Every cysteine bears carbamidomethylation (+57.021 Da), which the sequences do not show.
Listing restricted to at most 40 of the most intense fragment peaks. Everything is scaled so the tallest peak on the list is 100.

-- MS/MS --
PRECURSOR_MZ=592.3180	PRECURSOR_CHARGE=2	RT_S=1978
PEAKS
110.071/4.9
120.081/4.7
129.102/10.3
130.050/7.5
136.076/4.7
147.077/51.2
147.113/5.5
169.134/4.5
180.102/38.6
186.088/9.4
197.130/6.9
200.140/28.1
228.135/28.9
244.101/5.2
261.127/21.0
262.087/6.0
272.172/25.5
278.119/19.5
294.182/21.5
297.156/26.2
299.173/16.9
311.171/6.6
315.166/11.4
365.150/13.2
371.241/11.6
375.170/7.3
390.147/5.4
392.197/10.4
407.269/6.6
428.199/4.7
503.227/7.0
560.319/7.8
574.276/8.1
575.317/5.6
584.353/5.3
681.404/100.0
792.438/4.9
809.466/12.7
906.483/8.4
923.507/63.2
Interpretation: IM[+15.9949]NQPNVVPR
Conf.: 0.99
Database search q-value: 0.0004 | Specificity: one end was not made by the enzyme | Residues whose order the peaks leave open: I1-M2, N6-V7, P9-R10
Fragment matches: 272.17 -> y2, 371.24 -> y3, 584.35 -> y5, 681.40 -> y6, 809.47 -> y7, 923.51 -> y8, 261.13 -> b2, 375.17 -> b3, 503.23 -> b4, 792.44 -> y7-NH3, 906.48 -> y8-NH3, 197.13 -> b2-CH4SO, 311.17 -> b3-CH4SO, 560.32 -> p-CH4SO^2, 262.09 -> internal-M[+15.9949]N, 390.15 -> internal-M[+15.9949]NQ

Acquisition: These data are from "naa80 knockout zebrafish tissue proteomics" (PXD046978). Derived from Danio rerio. The sample: material: gut; genotype: wild type. Enzyme used for proteolysis: trypsin. MS2 spectra: HCD, acquired on Orbitrap Exploris 480.